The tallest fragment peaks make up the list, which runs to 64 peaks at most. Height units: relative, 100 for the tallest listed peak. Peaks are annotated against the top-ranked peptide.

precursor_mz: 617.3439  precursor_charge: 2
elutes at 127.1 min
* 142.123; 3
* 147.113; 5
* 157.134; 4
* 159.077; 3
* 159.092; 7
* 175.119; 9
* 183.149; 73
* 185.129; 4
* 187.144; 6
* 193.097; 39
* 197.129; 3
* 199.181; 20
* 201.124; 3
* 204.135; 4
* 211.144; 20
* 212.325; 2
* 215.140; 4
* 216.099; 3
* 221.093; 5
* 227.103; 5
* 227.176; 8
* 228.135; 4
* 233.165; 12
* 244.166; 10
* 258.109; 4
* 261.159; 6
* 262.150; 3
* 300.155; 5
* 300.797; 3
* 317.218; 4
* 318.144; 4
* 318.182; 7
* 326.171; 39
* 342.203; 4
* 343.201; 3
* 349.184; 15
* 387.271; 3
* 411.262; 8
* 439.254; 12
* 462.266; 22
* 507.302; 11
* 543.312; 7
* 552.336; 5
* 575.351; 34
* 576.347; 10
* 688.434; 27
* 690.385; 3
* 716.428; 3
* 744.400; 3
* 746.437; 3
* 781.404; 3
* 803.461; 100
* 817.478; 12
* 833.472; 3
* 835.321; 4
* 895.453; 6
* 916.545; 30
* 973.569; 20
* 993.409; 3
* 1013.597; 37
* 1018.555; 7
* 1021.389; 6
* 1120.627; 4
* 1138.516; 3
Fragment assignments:
803.46	y7
183.15	PI-28 internal
326.17	PID internal
193.10	a2
1013.60	y9
575.35	y5
916.55	y8
688.43	y6
462.27	y4
199.18	IL-28 internal
211.14	PI internal
349.18	y3
439.25	PIDI internal
507.30	y9^2
175.12	y1
227.18	IL internal
552.34	PIDIL internal
221.09	b2
318.14	b3
342.20	IDI internal
201.12	LS internal
262.15	y2
Peptide: GYPIDILLSSR [0.99]
Elemental formula: C56H92N14O17; Calculated monoisotopic mass: 1232.6765 Da; Intensity explained: 70%; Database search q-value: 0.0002; Protein match: Flavin-containing monooxygenase 5 (Fmo5, Q8K4C0); Location: 229-239; Precursor neutral mass: 1232.673 Da

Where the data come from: In terms of species, the sample is from Rattus norvegicus. Sample conditions: strain: Sprague-Dawley; material: liver; treatment: disulfiram; dose: 100 mg/kg body weight; medium: standard diet; time: 12 weeks. Enzymatic digestion was performed using trypsin. Precursors were fragmented using HCD; instrument: Q Exactive.